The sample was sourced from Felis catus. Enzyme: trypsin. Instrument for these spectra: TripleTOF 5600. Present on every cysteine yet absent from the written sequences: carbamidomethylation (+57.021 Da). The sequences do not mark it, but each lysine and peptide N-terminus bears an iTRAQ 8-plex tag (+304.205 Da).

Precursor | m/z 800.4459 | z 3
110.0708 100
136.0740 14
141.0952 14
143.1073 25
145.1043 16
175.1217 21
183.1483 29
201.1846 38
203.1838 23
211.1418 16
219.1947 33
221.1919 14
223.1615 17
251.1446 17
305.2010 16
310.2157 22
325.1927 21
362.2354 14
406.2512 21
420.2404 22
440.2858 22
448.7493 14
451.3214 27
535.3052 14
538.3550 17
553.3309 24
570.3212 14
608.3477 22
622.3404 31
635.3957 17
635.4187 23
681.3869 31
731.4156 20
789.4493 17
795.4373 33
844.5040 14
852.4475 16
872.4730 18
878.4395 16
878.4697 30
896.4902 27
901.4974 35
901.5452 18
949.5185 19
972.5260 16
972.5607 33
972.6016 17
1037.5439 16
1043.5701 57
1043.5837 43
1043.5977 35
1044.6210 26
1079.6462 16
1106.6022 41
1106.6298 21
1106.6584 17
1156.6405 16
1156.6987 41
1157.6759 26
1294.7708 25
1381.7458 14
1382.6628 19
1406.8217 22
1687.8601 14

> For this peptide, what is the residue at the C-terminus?
Arginine, symbol R.

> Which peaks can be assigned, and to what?
y_1 at 175.1217, y_7 at 731.4156, y_8 at 844.5040, y_9 at 901.4974, y_10 at 972.5607, y_11 at 1043.5837, y_12 at 1156.6987, y_14 at 1406.8217, b_2 at 553.3309, b_4 at 681.3869, b_5 at 795.4373, b_6 at 896.4902, b_8 at 1106.6022, b_9++ at 622.3404, y_5-NH3 at 570.3212, b_6-H2O at 878.4697, Imm-H at 110.0708

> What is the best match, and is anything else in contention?
TFAGNTPLHLAAGLGSPTLTR [99%]

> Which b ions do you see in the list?
b2, b4, b5, b6, b8 and b9.

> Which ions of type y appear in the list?
y1, y7, y8, y9, y10, y11, y12 and y14.